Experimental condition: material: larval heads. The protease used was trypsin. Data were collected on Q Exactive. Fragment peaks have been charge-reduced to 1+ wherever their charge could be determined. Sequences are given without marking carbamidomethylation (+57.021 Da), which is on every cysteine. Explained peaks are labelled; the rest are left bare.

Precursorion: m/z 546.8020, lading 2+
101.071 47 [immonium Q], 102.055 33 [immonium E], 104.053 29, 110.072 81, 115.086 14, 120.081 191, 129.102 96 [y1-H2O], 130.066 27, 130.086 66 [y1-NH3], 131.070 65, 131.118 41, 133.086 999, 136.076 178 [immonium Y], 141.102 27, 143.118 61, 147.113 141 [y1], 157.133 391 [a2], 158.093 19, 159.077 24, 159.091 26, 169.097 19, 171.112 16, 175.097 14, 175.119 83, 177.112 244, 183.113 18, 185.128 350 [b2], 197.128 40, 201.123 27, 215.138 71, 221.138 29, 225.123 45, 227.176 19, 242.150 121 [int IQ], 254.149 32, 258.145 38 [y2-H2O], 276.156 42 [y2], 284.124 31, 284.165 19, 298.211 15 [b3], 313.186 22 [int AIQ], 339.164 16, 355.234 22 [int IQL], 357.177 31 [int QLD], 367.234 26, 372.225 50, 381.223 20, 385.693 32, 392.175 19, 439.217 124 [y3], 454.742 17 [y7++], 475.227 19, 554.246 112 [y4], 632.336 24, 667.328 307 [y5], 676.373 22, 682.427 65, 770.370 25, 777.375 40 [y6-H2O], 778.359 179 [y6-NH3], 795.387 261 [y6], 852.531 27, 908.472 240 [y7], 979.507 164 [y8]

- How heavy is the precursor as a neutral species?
  1091.589 Da, the result of (m/z minus 1.00728) times 2.

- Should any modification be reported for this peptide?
  No, nothing to report.

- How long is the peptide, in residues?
  Length: 9 residues.

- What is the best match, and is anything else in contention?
  * LAIQLDYEK	99%

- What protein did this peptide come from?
  Structural maintenance of chromosomes protein (smc1al, Q6DRM9), residues 817 to 825; it is shared, with other genes numbering 1.